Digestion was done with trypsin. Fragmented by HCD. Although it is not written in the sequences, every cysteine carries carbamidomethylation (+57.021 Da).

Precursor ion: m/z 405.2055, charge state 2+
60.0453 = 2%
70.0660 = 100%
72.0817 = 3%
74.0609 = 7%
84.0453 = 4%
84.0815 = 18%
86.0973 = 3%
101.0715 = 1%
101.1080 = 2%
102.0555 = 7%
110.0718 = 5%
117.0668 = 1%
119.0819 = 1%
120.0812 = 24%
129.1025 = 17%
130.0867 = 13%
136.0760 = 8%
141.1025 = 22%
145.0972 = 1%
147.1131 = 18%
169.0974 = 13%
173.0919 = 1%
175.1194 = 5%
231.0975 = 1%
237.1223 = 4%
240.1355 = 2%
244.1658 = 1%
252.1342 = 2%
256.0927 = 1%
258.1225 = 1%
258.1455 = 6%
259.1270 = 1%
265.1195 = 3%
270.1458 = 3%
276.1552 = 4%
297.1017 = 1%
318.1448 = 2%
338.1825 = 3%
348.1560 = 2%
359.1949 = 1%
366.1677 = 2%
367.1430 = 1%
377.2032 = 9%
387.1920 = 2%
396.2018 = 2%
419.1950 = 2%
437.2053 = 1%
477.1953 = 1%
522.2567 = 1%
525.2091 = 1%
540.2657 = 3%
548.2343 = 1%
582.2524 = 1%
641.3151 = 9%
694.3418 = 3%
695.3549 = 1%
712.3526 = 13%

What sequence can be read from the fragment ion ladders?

For precursor m/z 405.2055 and charge 2+: neutral mass 808.396 Da.

y series, reading in from the C-terminus, initial value water plus a proton (19.018):
y1 147.1131: +128.0953 = K
y2 276.1552: +129.0421 = E
y3 377.2032: +101.0480 = T
y4 540.2657: +163.0625 = Y
y5 641.3151: +101.0494 = T
y6 712.3526: +71.0375 = A
MH+ minus the last y ion: 97.05 = P

b series, reading in from the N-terminus, initial value a proton (1.007):
b2 169.0974: +168.0901 = a gap consistent with A + P
b3 270.1458: +101.0484 = T

Result: PATYTEK, 808.397 Da (calculated).

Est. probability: 0.99
Fragment annotation: 70.0660 imm P; 74.0609 imm T; 84.0453 imm E-18; 84.0815 imm K-17; 101.1080 imm K; 102.0555 imm E; 129.1025 y1-18; 130.0867 y1-17; 136.0760 imm Y; 141.1025 a2; 145.0972 internal AT-28; 147.1131 y1; 169.0974 b2; 173.0919 internal AT; 231.0975 internal TE; 237.1223 internal TY-28; 252.1342 b3-18; 258.1455 y2-18; 259.1270 y2-17; 265.1195 internal TY; 270.1458 b3; 276.1552 y2; 348.1560 internal TYT-18; 359.1949 y3-18; 366.1677 internal TYT; 377.2032 y3; 396.2018 prec-18(2+); 437.2053 internal ATYT; 522.2567 y4-18; 540.2657 y4; 641.3151 y5; 694.3418 y6-18; 712.3526 y6